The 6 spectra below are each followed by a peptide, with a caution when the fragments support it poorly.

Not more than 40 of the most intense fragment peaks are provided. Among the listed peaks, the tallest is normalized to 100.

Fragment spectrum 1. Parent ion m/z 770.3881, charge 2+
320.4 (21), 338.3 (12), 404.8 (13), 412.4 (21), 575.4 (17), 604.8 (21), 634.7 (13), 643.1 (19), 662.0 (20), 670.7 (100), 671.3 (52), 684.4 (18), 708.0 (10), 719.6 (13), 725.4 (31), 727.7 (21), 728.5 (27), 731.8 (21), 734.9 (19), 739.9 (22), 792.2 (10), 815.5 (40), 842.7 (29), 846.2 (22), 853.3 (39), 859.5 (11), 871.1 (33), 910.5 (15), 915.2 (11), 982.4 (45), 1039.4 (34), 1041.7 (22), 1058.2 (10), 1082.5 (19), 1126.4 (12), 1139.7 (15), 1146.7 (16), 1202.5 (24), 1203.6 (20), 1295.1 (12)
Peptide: TVHYEGGAVSVH[+57.0215]AR
Conf.: leaning, 65%
Lower-ranked matches: something unlisted (doubtful, 35%)
Assignments:
* 670.7 = y12^2
* 815.5 = b8
* 853.3 = y8
* 1039.4 = y10
* 725.4 = y6
* 1202.5 = y11
* 1203.6 = y11 M+1
* 1082.5 = b11-H2O
* 910.5 = y9
* 338.3 = b3

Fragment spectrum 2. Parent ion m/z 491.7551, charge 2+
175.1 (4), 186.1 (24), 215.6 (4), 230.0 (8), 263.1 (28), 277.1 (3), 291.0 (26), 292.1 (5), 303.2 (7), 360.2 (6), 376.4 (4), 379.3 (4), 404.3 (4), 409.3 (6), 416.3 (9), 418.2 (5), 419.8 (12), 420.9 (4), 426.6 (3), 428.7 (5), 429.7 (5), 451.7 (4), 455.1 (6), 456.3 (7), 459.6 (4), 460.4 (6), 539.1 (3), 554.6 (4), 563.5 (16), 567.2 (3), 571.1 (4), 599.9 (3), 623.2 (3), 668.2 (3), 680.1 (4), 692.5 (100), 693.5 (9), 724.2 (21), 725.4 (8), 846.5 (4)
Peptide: FE[+14.0157]EFLQR
Conf.: fairly confident, 90%
Intensity explained: 54% | Source protein: 2-oxoglutarate dehydrogenase complex component E1 (Ogdh, Q60597) | Order not fixed by the main ion series: none
Assignments:
* 692.5 = y5
* 263.1 = a2
* 291.0 = b2
* 563.5 = y4
* 416.3 = y3
* 693.5 = y5 M+1
* 303.2 = y2
* 418.2 = y6^2
* 175.1 = y1
* 567.2 = b4

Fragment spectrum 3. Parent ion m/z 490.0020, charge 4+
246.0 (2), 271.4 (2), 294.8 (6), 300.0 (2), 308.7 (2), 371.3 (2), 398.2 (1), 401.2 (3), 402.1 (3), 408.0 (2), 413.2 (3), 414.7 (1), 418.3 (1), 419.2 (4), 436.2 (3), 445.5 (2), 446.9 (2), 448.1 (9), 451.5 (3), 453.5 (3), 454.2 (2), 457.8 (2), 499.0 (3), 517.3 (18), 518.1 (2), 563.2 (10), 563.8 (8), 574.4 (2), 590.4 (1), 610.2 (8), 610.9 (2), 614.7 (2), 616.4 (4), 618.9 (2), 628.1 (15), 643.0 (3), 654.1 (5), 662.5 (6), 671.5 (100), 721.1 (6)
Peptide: KAAM[+15.9949]VVSEEDH[+57.0215]LKAEAR
Conf.: tentative, 40%
Lower-ranked matches: KAAM[+15.9949]VVSEED[+57.0215]HLKAEAR (doubtful, 20%); KAAM[+15.9949]VVSEE[+57.0215]DHLKAEAR (doubtful, 10%); something unlisted (doubtful, 30%)
The fragments leave the site open.
Assignments for the first candidate:
* 671.5 = y11^2
* 517.3 = b5
* 628.1 = y10^2
* 563.2 = y9^2 or y14^3
* 448.1 = y11^3
* 721.1 = y12^2
* 616.4 = b6
* 401.2 = b4-NH3
* 518.1 = b5 M+1
* 246.0 = y2

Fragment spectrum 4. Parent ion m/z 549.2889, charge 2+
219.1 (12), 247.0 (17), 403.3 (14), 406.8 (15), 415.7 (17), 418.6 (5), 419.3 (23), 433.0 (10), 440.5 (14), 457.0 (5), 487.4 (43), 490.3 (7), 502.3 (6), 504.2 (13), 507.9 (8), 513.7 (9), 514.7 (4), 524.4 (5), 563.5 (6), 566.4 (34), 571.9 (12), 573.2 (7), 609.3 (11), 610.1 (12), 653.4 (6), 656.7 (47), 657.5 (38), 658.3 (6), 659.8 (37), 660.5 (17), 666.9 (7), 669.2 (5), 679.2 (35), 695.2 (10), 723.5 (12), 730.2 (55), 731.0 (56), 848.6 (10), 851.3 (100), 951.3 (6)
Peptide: FVD[+57.0215]LYGAQK
Conf.: fairly confident, 90%
Intensity explained: 35% | Source protein: Trifunctional enzyme subunit alpha, mitochondrial (Hadha, Q8BMS1) | Order not fixed by the main ion series: F1-V2, G6-Q8
Assignments:
* 851.3 = y7
* 679.2 = y6
* 566.4 = y5
* 419.3 = b3
* 247.0 = b2
* 403.3 = y4
* 504.2 = a4
* 219.1 = a2
* 695.2 = b5
* 951.3 = b8

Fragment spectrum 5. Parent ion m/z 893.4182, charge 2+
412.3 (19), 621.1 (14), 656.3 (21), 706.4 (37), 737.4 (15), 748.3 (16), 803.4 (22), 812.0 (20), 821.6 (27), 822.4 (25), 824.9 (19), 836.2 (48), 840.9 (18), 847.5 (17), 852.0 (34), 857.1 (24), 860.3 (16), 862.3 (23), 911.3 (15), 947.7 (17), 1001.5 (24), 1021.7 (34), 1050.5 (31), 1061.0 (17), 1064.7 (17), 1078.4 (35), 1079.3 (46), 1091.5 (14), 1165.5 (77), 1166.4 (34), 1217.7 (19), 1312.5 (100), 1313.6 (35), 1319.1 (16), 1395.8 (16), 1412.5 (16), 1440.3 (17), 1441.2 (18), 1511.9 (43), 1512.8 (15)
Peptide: NC[+57.0215]AQFSGSLDW[+31.9898]LISR
Conf.: fairly confident, 85%
Lower-ranked matches: something unlisted (doubtful, 15%)
Intensity explained: 52% | Source protein: Ryanodine receptor 2 (Ryr2, E9Q401) | Order not fixed by the main ion series: A3-Q4, S8-L9, W11-R15
Assignments:
* 1312.5 = y11
* 1165.5 = y10
* 836.2 = y14^2
* 1511.9 = y13
* 706.4 = y5
* 1078.4 = y9
* 1313.6 = y11 M+1
* 1166.4 = y10 M+1
* 1021.7 = y8
* 821.6 = y6
* 803.4 = y6-H2O
* 748.3 = b7-NH3
* 1512.8 = y13 M+1
* 737.4 = a7
* 621.1 = b5

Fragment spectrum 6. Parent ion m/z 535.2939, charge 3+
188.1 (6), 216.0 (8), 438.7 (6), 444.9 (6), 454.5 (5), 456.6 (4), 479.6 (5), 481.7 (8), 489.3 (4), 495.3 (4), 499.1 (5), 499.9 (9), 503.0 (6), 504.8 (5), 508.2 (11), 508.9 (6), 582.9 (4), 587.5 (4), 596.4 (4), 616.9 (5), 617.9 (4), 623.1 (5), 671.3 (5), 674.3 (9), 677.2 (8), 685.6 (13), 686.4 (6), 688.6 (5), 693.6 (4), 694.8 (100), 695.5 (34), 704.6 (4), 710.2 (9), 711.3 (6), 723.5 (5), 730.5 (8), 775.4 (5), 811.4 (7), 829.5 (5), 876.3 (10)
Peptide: [+57.0215]-SAGVKVETTEDLVAK
Conf.: leaning, 65%
Lower-ranked matches: something unlisted (doubtful, 35%)
Assignments:
* 694.8 = y13^2
* 876.3 = y8
* 674.3 = y6
* 730.5 = y14^2
* 216.0 = b2
* 811.4 = b8-H2O
* 188.1 = a2
* 438.7 = y8^2
* 775.4 = y7
* 616.9 = y11^2
* 829.5 = b8

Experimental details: The sample derives from Mus musculus. Sample conditions: material: heart ventricle lysate. Proteins were cut into peptides with trypsin. Setup: LTQ Orbitrap Discovery, CID. Fragment tolerance: 0.5 m/z.